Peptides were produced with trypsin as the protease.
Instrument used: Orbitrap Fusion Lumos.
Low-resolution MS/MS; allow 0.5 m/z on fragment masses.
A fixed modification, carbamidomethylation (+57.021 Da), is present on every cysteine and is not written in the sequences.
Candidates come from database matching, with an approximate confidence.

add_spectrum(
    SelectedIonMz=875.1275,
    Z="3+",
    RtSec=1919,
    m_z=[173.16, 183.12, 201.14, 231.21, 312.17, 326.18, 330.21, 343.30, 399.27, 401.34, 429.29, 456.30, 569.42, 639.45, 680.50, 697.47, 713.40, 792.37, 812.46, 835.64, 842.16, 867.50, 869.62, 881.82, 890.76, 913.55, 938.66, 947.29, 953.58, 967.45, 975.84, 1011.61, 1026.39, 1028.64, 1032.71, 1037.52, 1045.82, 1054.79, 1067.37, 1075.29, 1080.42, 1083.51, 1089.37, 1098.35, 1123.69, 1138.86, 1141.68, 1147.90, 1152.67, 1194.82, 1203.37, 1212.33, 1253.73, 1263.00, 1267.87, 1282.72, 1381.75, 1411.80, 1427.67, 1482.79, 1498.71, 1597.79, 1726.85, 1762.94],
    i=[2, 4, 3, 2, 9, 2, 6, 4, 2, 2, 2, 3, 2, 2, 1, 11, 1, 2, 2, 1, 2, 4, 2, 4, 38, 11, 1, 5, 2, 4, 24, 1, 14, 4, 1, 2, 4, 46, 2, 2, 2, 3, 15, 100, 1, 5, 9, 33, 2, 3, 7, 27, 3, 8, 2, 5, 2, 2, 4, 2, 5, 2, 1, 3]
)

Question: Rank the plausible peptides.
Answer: VTEVSGTGIPVRGNDIDTDQIIPAR - 0.99

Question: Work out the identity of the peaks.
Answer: 183.12 = b2-H2O | 201.14 = b2 | 312.17 = b3-H2O | 330.21 = b3 | 343.30 = y3 | 401.34 = a4 | 429.29 = b4 | 456.30 = y4 | 569.42 = y5 | 697.47 = y6 | 812.46 = y7 | 890.76 = y16++ | 913.55 = y8 | 947.29 = y17++ | 975.84 = y18++ | 1026.39 = y19++ | 1028.64 = y9 | 1045.82 = y20-H2O++ | 1054.79 = y20++ | 1089.37 = y21-H2O++ | 1098.35 = y21++ | 1138.86 = y22-H2O++ | 1141.68 = y10 | 1147.90 = y22++ | 1203.37 = y23-H2O++ | 1212.33 = y23++ | 1253.73 = b13 | 1263.00 = y24++ | 1427.67 = y13 | 1482.79 = b15 | 1762.94 = y16-NH3

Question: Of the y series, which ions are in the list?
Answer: y3, y4, y5, y6, y7, y8, y9, y10, y13, y16, y17, y18, y19, y20, y21, y22, y23 and y24.

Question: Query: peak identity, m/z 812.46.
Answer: m/z 812.46 is assigned as y7, that is, the last 7 residues (DQIIPAR), charge 1+.